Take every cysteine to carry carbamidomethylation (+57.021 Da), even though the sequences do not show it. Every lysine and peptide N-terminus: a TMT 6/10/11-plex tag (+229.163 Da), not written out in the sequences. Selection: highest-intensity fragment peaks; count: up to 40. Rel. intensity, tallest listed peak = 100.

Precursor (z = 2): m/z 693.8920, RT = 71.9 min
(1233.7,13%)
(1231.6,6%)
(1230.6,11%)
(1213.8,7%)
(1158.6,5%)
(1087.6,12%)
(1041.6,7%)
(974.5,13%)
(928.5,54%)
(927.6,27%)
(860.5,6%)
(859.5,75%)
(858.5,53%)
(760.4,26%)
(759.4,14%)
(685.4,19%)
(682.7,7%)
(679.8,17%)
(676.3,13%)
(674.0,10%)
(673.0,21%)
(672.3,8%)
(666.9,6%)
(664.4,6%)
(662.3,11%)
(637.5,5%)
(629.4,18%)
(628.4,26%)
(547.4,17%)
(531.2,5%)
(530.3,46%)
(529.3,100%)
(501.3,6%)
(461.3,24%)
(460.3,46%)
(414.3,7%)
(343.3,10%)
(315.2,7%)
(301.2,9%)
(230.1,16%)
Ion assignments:
mz,ion
460.3,y4
662.3,y6 +SD
759.4,y7 +P
858.5,y8 +V
301.2,b1 +A
414.3,b2 +L
529.3,b3 +D
628.4,b4 +V
927.6,b7 +PSD
501.3,a3
530.3,b3 M+1
Leading candidate: ALDVPSDITAR
Assignment confidence: secure, 99%
Other contenders: none
Molecular formula: C57[13C]4H104N15[15N]O20; Calculated monoisotopic mass: 1385.7717 Da; Precursor mass error: -1.6 ppm; Explained intensity: 44%; Backbone bonds with an ion: 6 of 10; From protein: Growth factor receptor-bound protein 14 (GRB14, Q14449); Species: Homo sapiens; Neutral mass: 1385.769 Da

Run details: The origin of the sample is Homo sapiens. Experimental condition: fraction: 18. Digestion: trypsin. How were the spectra acquired? On Orbitrap Fusion Lumos, using CID. Fragment tolerance: 0.5 m/z.